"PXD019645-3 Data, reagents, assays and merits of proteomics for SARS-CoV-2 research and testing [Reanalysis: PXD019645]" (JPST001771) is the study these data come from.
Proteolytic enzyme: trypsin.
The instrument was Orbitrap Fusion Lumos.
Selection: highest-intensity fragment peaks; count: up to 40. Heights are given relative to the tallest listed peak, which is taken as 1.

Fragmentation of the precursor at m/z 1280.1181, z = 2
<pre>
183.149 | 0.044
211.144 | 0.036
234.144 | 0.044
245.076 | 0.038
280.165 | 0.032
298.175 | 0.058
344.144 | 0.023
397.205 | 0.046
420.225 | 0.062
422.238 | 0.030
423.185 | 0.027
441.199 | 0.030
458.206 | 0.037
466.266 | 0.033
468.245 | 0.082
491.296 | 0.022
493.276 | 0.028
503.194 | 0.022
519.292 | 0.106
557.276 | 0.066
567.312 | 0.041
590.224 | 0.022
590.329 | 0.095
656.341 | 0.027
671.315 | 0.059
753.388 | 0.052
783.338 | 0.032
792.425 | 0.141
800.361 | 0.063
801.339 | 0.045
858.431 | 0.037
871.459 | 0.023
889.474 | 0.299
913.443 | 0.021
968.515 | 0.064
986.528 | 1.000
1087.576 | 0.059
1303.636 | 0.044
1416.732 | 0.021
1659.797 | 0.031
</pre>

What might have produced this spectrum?
EDVPLSC[Carbamidomethyl]VNEIDTTPPPQVAYSK
Confidence in the match: 99%

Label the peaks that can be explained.
986.528: y9, 889.474: y8, 792.425: y7, 519.292: PPPQV internal, 590.329: PPPQVA internal, 468.245: y4, 557.276: PLSC[Carbamidomethyl]V internal, 968.515: y9-18, 420.225: PPPQ internal, 1087.576: y10, 671.315: PLSC[Carbamidomethyl]VN internal, 298.175: PLS internal, 397.205: y3, 801.339: b7, 234.144: y2, 183.149: PL-28 internal, 1303.636: y12, 567.312: y5, 245.076: b2, 458.206: PLSC[Carbamidomethyl] internal, 211.144: PL internal, 280.165: PLS-18 internal, 783.338: b7-18, 1659.797: y15, 441.199: b4, 422.238: PPQV internal, 493.276: PPQVA internal, 656.341: PPQVAY internal, 423.185: b4-18, 871.459: y8-18, 344.144: b3, 503.194: C[Carbamidomethyl]VNE internal, 1416.732: y13

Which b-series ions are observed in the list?
b2, b3, b4 and b7.

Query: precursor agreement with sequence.
Error in ppm: +0.2 (calculated m/z 1280.1178).